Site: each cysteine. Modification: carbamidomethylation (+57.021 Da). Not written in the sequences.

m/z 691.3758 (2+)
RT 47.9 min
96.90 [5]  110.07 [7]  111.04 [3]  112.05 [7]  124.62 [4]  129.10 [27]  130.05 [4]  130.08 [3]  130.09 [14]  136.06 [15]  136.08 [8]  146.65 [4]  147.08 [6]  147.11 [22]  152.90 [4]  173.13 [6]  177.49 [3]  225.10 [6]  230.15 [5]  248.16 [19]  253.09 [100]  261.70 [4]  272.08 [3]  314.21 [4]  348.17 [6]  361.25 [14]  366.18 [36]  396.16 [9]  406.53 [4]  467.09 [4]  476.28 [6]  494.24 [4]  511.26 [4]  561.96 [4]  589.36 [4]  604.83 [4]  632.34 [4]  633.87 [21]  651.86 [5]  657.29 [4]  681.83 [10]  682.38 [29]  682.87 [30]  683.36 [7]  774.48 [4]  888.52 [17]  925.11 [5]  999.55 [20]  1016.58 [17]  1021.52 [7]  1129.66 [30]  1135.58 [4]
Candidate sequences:
1. DHLQNGKLDLTK | 99%
Molecular formula: C59H100N18O20
Bond coverage: 10 of 11
Species: Mus musculus
Neutral mass: 1380.737 Da
Fragment matches: 147.11 y1; 248.16 y2; 361.25 y3; 476.28 y4; 589.36 y5; 774.48 y7; 888.52 y8; 1016.58 y9; 1129.66 y10; 633.87 y11^2+; 253.09 b2; 366.18 b3; 494.24 b4; 1021.52 b9; 511.26 b9^2+; 129.10 y1-H2O; 130.09 y1-NH3; 230.15 y2-H2O; 999.55 y9-NH3; 348.17 b3-H2O; 225.10 a2; 682.38 prec-H2O^2+; 682.87 prec-NH3^2+; 110.07 imm H

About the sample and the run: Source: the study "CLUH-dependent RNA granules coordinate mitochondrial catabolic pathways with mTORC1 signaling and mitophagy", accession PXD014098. Derived from Mus musculus. Proteins extracted in 4% SDS, acetone precipitated, reduced/alkylated, LysC/trypsin digested, SDB-RPS StageTip desalted; Easy nLC 1000 with 50 cm C18 column, 240 min gradient, Q Exactive Plus DDA top10 HCD; MaxQuant LFQ. The sample: material: primary hepatocytes; genotype: liver-specific Cluh knockout. Protease: trypsin. MS/MS fragmentation: HCD.